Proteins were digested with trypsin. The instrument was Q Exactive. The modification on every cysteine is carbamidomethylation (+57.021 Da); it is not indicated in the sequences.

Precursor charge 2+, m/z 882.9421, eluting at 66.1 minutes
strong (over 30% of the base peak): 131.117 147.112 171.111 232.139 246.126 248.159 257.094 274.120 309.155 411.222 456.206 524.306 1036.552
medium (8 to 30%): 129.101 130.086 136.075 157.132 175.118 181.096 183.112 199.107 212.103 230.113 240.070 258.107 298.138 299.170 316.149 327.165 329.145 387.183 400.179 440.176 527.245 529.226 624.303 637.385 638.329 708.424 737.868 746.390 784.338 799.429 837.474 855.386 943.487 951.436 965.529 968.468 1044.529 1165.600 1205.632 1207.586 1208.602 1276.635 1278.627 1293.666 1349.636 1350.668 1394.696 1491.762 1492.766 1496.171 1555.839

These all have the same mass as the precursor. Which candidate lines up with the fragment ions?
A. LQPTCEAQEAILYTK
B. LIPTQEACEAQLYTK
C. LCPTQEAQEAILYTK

C, sequence LCPTQEAQEAILYTK.

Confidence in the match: 99%
Assignments:
274.12	b2
524.31	y4
248.16	y2
411.22	y3
1036.55	y9
246.13	a2
456.21	internal PTQE
147.11	y1
309.16	internal PTQ-18
1492.77	y13 isotope
327.17	internal PTQ
1491.76	y13
1165.60	y10
708.42	y6
1293.67	y11
129.10	y1-18
965.53	y8
136.08	Y immonium
329.15	internal QEA
837.47	y7
527.25	internal PTQEA
638.33	y11-18^2+
1276.64	y11-17
637.39	y5
746.39	y13^2+
1394.70	y12
130.09	y1-17
737.87	y13-17^2+
400.18	internal AQEA
Probably co-isolated: VTDVAAYTGSPEILDGR/2 at m/z 882.44, with y1 175.12, y2 232.14, b3 316.15, y7 799.43, y10 1044.53, y11 1207.59, y12 1278.63